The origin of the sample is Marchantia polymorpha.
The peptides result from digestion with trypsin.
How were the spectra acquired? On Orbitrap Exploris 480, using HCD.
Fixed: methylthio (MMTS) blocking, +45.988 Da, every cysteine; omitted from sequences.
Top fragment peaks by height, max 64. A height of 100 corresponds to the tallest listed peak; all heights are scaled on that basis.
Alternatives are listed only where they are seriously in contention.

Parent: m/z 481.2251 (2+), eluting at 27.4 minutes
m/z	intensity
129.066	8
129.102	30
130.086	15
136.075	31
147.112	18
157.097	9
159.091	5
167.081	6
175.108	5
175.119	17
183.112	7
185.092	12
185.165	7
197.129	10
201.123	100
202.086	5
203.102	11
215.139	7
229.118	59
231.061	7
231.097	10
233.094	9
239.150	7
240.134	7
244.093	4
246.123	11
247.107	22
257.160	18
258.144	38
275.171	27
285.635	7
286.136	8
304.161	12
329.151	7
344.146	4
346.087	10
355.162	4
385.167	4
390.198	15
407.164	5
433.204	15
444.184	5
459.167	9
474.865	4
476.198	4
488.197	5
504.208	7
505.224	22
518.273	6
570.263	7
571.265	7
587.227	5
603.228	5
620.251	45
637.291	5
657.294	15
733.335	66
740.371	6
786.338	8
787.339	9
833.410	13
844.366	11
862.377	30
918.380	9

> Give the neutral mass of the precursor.
That works out to 960.436 Da: (m/z − 1.00728) × 2.

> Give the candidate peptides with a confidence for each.
VEIDDDQK
P(correct): 0.99
Not ruled out: -

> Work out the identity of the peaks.
129.10 -> y1-18, 130.09 -> y1-17, 147.11 -> y1, 201.12 -> a2, 229.12 -> b2, 231.06 -> int. DD, 244.09 -> int. DQ, 257.16 -> y2-18, 258.14 -> y2-17, 275.17 -> y2, 344.15 -> int. IDD, 346.09 -> int. DDD, 390.20 -> y3, 488.20 -> y4-17, 505.22 -> y4, 603.23 -> y5-17, 620.25 -> y5, 733.34 -> y6, 844.37 -> y7-18, 862.38 -> y7
Further peaks fit a co-eluting peptide: QYTEMESHEER [z=3] - 175.12 -> y1, 304.16 -> y2, 433.20 -> y3, 570.26 -> y4, 657.29 -> y5, 786.34 -> y6